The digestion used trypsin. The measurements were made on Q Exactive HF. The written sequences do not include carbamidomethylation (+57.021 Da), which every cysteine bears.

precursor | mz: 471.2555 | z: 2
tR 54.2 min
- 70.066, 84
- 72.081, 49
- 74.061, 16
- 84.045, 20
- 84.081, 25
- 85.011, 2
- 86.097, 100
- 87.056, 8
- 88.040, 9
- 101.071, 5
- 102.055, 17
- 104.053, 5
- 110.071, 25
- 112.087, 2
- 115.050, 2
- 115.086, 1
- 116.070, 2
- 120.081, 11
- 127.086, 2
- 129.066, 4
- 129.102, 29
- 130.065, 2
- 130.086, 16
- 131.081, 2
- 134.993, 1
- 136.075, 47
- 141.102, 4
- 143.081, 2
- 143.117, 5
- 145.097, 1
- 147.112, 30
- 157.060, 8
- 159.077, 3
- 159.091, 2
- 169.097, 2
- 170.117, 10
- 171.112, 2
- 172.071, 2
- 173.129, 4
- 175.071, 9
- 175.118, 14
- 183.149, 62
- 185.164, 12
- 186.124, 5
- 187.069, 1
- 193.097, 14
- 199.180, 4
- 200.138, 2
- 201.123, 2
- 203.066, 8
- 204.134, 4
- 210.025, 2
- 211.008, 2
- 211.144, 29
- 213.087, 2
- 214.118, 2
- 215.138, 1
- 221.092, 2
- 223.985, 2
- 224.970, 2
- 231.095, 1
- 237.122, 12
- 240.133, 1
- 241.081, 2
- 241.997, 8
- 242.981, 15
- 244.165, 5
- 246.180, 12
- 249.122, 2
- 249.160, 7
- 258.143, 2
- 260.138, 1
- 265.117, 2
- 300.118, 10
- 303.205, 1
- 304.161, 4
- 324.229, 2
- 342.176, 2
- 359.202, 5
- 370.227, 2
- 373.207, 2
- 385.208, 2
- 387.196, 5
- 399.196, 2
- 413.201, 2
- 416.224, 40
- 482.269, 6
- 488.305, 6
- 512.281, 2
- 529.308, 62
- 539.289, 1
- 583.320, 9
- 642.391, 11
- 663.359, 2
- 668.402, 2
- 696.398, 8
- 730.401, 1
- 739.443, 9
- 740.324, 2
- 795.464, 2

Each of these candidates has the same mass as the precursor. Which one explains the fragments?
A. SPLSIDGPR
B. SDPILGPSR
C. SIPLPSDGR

Option B. Count of matched b and y ions: 2 for A, 10 for B and 2 for C.

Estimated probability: 0.99
What each peak is: 70.066 [imm. P] | 86.097 [imm. L/I] | 88.040 [imm. D] | 112.087 [imm. R-NH3] | 175.071 [a2] | 175.118 [y1] | 203.066 [b2] | 300.118 [b3] | 324.229 [internal PIL] | 342.176 [y3-NH3] | 359.202 [y3] | 370.227 [y7^2+] | 385.208 [a4] | 399.196 [y4-NH3] | 413.201 [b4] | 416.224 [y4] | 512.281 [y5-NH3] | 529.308 [y5] | 642.391 [y6] | 739.443 [y7]